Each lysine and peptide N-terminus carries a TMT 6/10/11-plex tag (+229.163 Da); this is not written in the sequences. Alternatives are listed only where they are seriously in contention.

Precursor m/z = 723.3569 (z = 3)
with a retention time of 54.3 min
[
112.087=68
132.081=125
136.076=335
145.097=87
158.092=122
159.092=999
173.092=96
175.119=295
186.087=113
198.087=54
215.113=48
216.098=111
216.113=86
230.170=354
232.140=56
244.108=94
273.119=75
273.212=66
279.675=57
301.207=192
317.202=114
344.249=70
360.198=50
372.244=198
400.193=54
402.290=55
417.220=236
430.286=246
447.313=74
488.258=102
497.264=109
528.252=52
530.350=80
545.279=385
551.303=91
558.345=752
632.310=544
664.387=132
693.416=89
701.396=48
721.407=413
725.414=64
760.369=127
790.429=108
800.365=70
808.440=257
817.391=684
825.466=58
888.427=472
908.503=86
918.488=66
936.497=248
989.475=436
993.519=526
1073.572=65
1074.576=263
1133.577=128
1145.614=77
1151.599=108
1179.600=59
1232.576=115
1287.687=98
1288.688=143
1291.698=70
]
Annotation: {"imm W": 159.092, "b3": 558.345, "y10": 817.391, "y8": 632.310, "b7": 993.519, "y11": 888.427, "y12": 989.475, "b4": 721.407, "y7": 545.279, "whole tag": 230.170, "imm Y": 136.076, "y1": 175.119, "b5": 808.440, "b6": 936.497, "b2": 430.286, "y5": 417.220, "y9": 760.369, "y1-NH3": 158.092, "y14": 1232.576, "b1": 317.202, "internal QG": 186.087, "internal SQ": 216.098, "a8": 1151.599, "b5-H2O": 790.429, "y6": 488.258, "internal TA": 173.092, "internal GW": 244.108, "a4": 693.416, "internal TA-CO": 145.097, "internal GW-CO": 216.113, "a6": 908.503, "a3": 530.350, "internal SQG": 273.119, "y10-NH3": 800.365, "imm R-NH3": 112.087, "b6-H2O": 918.488, "b8": 1179.600, "y2": 232.140, "a2": 402.290, "y5-NH3": 400.193, "internal SQ-H2O": 198.087, "y7-NH3": 528.252, "y4": 360.198, "y2-NH3": 215.113}
Assignment: SLQYSQGWTAGQSGAGGAGR [almost certain]
Backbone bonds with an ion: 18 of 19
Neutral mass: 2167.049 Da

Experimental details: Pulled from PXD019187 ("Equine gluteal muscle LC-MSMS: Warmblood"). Organism: Equus caballus. Conditions of this sample: strain: Warmblood; material: gluteus medius muscle; mixed groups: myofibrillar myopathy and control horses in one TMT10 set; extract: RIPA buffer protein extract, tryptic peptides. Cleaved with trypsin. Tandem mass spectra were obtained on Q Exactive HF.